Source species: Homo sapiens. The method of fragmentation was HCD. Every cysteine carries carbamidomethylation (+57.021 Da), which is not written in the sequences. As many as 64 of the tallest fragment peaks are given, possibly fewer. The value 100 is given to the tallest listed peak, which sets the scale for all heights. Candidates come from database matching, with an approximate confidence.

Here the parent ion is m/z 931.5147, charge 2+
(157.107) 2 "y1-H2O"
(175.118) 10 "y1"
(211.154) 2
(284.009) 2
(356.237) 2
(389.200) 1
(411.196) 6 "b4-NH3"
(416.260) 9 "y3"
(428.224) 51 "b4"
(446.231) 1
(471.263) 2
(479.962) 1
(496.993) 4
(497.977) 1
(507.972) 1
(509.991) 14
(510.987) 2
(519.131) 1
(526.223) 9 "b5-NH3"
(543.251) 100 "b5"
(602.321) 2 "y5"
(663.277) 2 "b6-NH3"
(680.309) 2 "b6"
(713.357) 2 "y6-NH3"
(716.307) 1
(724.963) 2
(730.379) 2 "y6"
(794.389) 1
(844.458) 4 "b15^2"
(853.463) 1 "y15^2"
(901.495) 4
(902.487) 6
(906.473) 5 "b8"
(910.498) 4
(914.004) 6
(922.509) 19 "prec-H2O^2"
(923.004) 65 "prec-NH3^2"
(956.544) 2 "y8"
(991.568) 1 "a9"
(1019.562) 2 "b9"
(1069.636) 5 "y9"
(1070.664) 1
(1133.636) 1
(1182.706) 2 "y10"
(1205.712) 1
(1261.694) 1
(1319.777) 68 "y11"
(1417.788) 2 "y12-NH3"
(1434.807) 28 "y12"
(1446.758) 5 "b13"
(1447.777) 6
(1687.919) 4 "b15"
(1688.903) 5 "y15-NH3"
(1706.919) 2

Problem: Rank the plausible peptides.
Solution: RVGDDHLLLLQGEQLR
Confidence: secure, 99%
Also possible: none in contention

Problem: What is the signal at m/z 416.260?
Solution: The signal at m/z 416.260 is annotated y3: the last 3 residues (QLR), charge 1+.